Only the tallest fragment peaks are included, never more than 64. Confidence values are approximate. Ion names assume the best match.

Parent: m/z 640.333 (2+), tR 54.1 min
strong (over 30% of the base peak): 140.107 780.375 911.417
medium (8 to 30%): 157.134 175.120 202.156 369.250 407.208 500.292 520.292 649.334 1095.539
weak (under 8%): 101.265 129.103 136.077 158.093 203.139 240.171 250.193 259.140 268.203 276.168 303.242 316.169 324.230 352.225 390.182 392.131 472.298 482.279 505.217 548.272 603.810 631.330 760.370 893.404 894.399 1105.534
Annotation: 911.417: y7, 780.375: y6, 1095.539: y8, 369.250: b2, 157.134: a1, 649.334: y5, 500.292: b3, 520.292: y4, 407.208: y3, 175.120: y1, 631.330: b4, 276.168: y2, 352.225: b2-NH3, 390.182: y3-NH3, 760.370: b5, 392.131: MME internal, 259.140: y2-NH3, 548.272: y8++, 505.217: MMEI internal, 893.404: y7-H2O, 316.169: b4++, 482.279: b3-H2O, 158.093: y1-NH3, 472.298: a3
Putative IDs:
* (+56.03)-KK(+56.03)MMEIMTR | 50%
* K(+56.03)K(+56.03)MMEIMTR | 40%
Protein's organism: Homo sapiens
Neutral mass: 1278.651 Da

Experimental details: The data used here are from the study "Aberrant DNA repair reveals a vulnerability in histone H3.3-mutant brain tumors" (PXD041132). Organism: Homo sapiens. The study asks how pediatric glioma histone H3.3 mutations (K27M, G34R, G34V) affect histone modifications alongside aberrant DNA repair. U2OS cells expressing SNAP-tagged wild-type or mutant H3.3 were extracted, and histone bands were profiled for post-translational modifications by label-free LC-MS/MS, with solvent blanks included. The sample: strain: U2OS; material: cells (histone gel bands from total extract). The protein sample was treated with trypsin for digestion. Data were collected with HCD fragmentation on Q Exactive HF.